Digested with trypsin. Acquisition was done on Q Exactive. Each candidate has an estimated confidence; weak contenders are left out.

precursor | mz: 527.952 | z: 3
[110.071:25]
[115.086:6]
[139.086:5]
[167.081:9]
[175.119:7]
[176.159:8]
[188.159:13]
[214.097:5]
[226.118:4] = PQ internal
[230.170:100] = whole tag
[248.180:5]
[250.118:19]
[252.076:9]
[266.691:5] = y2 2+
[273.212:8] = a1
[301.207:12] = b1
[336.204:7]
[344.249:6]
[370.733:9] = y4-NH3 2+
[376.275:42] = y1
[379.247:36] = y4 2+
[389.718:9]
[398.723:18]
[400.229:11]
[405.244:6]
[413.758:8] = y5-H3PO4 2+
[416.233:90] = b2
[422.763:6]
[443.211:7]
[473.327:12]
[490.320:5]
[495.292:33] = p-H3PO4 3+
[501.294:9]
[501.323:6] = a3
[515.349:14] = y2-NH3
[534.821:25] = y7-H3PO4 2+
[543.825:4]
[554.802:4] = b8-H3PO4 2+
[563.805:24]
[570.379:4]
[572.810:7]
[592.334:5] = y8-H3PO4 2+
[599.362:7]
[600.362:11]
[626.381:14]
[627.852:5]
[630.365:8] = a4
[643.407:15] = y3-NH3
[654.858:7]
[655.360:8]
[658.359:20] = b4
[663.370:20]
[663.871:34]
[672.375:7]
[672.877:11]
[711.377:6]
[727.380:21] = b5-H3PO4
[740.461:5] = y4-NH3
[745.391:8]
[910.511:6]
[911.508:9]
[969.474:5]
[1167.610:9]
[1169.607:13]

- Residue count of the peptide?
  Number of residues: 9.

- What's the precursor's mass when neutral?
  1580.834 Da, where the mass equals 3 times (m/z − 1.00728).

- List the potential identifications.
  1. [TMT6plex]-ADLES[Phospho]PQRK[TMT6plex] [99%]

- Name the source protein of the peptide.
  Krueppel-like factor 13 (KLF13, Q9Y2Y9), residues 158 to 166.

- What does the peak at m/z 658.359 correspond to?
  The m/z 658.359 peak is b4, meaning the first 4 residues (ADLE), charge 1+.